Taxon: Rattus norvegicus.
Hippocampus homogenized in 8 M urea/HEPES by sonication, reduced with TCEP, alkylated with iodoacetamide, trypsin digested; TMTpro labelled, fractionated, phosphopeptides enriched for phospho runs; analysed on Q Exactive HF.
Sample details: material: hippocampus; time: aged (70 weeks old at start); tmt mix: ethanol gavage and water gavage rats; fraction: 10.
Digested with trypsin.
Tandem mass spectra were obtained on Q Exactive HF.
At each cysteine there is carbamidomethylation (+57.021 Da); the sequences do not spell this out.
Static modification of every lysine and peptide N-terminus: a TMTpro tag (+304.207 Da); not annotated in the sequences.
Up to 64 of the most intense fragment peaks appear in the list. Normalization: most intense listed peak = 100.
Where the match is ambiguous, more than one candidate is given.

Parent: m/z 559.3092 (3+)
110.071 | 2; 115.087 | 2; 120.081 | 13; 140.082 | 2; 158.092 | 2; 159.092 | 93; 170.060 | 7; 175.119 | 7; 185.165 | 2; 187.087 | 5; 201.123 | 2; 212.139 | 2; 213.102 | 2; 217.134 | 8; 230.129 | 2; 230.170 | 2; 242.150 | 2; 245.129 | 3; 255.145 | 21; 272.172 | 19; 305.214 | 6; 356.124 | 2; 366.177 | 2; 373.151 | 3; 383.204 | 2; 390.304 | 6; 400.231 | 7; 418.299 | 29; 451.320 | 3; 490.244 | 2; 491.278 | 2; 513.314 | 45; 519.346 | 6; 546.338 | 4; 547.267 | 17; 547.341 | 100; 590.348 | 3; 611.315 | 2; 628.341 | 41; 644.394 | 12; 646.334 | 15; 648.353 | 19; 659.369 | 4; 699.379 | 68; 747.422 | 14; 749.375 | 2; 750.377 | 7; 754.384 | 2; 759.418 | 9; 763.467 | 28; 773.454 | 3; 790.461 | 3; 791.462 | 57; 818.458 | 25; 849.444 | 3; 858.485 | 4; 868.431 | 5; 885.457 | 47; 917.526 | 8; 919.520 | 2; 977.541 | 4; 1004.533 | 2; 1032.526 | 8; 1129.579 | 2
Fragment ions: 547.341 [b(2)] | 159.092 [imm W] | 699.379 [y(6)] | 791.462 [b(4)] | 885.457 [y(7)] | 513.314 [y(4)] | 628.341 [y(5)] | 418.299 [b(1)] | 763.467 [a(4)] | 255.145 [y(2)-NH3] | 272.172 [y(2)] | 120.081 [imm F] | 644.394 [b(3)] | 1032.526 [y(8)] | 217.134 [internal PF-CO] | 400.231 [y(3)] | 175.119 [y(1)] | 305.214 [intact tag] | 390.304 [a(1)] | 519.346 [a(2)] | 868.431 [y(7)-NH3] | 977.541 [b(5)] | 373.151 [internal WAD] | 245.129 [internal PF] | 773.454 [b(4)-H2O] | 158.092 [y(1)-NH3] | 383.204 [y(3)-NH3] | 242.150 [internal LQ] | 611.315 [y(5)-NH3] | 1129.579 [y(9)]
Suggested sequence: LEPFWADLQPR
ID confidence: 99%
Mods: only the fixed ones | Molecular formula: C73[13C]7H119N17[15N]2O20 | Explained intensity: 78% | Bonds covered: 10 of 10 | Source protein: Intercellular adhesion molecule 5 (Icam5, D4A435) | Position in protein: 31-41 | Protein's organism: Rattus norvegicus